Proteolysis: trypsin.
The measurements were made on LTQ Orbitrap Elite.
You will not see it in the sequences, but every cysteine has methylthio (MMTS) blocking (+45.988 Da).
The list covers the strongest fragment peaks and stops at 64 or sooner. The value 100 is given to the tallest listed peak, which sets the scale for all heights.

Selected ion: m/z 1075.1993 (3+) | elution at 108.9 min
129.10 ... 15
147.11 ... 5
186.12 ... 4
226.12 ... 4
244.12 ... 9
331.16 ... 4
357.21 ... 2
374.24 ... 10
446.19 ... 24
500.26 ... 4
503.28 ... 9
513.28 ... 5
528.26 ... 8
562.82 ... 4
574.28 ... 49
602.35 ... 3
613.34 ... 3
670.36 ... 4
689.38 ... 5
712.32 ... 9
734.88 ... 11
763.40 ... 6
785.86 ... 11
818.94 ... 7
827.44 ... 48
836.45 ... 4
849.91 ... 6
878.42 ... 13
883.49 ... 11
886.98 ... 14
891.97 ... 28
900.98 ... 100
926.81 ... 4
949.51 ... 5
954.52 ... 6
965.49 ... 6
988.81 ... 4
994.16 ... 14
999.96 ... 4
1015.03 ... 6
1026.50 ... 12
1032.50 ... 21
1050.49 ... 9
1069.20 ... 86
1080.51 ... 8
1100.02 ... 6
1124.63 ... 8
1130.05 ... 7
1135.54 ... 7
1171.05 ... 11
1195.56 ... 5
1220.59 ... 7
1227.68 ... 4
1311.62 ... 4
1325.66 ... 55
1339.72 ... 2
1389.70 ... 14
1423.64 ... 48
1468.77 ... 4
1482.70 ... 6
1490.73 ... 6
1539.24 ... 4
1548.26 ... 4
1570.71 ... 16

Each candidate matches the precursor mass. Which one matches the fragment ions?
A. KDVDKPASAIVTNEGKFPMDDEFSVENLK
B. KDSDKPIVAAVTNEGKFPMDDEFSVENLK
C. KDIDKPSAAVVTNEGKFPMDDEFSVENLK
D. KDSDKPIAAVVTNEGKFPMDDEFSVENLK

KDSDKPIVAAVTNEGKFPMDDEFSVENLK, choice B. b and y ions with a match: 37 for A, 45 for B, 38 for C and 43 for D.

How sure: 0.99
Fragment assignments:
ion	m/z
y(1)-H2O	129.10
y(1)	147.11
b(2)-H2O	226.12
b(3)	331.16
y(3)	374.24
b(4)	446.19
y(4)	503.28
b(10)^2	513.28
b(11)^2	562.82
b(5)	574.28
y(5)	602.35
b(12)^2	613.34
b(13)^2	670.36
y(6)	689.38
y(12)^2	712.32
b(14)^2	734.88
b(15)^2	763.40
y(13)^2	785.86
b(16)-NH3^2	818.94
b(16)^2	827.44
y(7)	836.45
y(14)^2	849.91
y(15)^2	878.42
b(8)	883.49
b(17)-H2O^2	891.97
b(17)^2	900.98
b(9)	954.52
y(8)	965.49
y(27)^3	994.16
y(17)^2	999.96
b(19)^2	1015.03
y(28)^3	1032.50
y(18)^2	1050.49
p-H2O^3	1069.20
y(9)	1080.51
y(19)^2	1100.02
b(11)	1124.63
b(21)^2	1130.05
y(20)^2	1135.54
y(21)^2	1171.05
y(22)^2	1220.59
b(24)^2	1311.62
y(24)^2	1325.66
b(13)	1339.72
y(25)^2	1389.70
y(12)	1423.64
b(14)	1468.77
b(27)^2	1482.70
y(27)^2	1490.73
b(28)^2	1539.24
y(28)^2	1548.26
y(13)	1570.71